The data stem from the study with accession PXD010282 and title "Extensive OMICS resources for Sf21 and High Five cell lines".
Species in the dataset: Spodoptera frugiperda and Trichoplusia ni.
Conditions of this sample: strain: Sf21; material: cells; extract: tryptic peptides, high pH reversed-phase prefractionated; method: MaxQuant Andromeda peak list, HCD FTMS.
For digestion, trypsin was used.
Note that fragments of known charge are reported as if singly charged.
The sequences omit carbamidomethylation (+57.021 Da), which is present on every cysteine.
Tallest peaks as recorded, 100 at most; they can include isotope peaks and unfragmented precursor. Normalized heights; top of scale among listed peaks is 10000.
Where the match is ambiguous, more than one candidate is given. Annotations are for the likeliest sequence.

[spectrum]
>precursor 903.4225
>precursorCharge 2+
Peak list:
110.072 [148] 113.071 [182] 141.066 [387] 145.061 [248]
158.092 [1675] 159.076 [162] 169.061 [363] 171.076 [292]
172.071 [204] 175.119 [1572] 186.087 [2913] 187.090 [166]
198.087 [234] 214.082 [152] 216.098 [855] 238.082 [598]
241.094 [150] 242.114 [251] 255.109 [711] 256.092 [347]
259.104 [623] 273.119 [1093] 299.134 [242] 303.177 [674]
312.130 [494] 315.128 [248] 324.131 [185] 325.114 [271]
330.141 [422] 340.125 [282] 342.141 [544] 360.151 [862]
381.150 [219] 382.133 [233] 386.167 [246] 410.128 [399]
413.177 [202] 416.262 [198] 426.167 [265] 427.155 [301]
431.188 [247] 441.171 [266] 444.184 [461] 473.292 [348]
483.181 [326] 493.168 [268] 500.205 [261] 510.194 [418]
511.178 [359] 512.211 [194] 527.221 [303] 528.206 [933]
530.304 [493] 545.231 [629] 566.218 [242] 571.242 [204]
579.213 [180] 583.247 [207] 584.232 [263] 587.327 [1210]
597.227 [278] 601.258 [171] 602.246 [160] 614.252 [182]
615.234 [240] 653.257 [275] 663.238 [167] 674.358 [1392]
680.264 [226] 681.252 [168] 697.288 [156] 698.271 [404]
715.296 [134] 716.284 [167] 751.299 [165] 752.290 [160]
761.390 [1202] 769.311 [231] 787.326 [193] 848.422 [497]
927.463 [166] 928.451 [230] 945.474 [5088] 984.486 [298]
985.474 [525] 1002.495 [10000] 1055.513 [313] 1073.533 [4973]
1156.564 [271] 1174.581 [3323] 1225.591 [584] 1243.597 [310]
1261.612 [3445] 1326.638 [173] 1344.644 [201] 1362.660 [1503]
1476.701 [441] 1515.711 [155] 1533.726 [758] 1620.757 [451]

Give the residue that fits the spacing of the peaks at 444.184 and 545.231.
Measured gap 101.047 versus residue mass 101.048: a match to threonine (T).

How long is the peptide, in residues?
20 residues in total.

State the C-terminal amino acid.
Arginine (R).

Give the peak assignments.
175.12 is y1, 303.18 is y2, 416.26 is y3, 530.30 is y5, 587.33 is y6, 674.36 is y7, 761.39 is y8, 848.42 is y9, 945.47 is y10, 1002.50 is y11, 1073.53 is y12, 1174.58 is y13, 1261.61 is y14, 1362.66 is y15, 1476.70 is y16, 1533.73 is y17, 1620.76 is y18, 186.09 is b2, 273.12 is b3, 330.14 is b4, 444.18 is b5, 545.23 is b6, 927.46 is y10-H2O, 928.45 is y10-NH3, 984.49 is y11-H2O, 985.47 is y11-NH3, 1055.51 is y12-H2O, 1156.56 is y13-H2O, 1243.60 is y14-H2O, 1344.64 is y15-H2O, 1515.71 is y17-H2O, 169.06 is b2-NH3, 255.11 is b3-H2O, 256.09 is b3-NH3, 312.13 is b4-H2O, 427.16 is b5-NH3, 527.22 is b6-H2O, 528.21 is b6-NH3, 614.25 is b7-H2O, 615.23 is b7-NH3, 715.30 is b8-H2O, 716.28 is b8-NH3, 787.33 is b9-NH3, 158.09 is a2, 141.07 is internal AS-H2O, 145.06 is internal SG, 159.08 is internal AS, 172.07 is internal GN, 198.09 is internal NT-H2O, 216.10 is internal NT, 241.09 is internal SGN-H2O, 242.11 is internal GPS, 259.10 is internal SGN, 360.15 is internal SGNT, 187.09 is b2+i

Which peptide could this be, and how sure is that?
NASGNTSTAGPSSSGGGLQR (0.99)

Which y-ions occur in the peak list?
y1, y2, y3, y5, y6, y7, y8, y9, y10, y11, y12, y13, y14, y15, y16, y17 and y18.

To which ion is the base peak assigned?
m/z 1002.495 corresponds to y11, i.e. the last 11 residues (GPSSSGGGLQR), charge 1+.

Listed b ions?
b2, b3, b4, b5 and b6.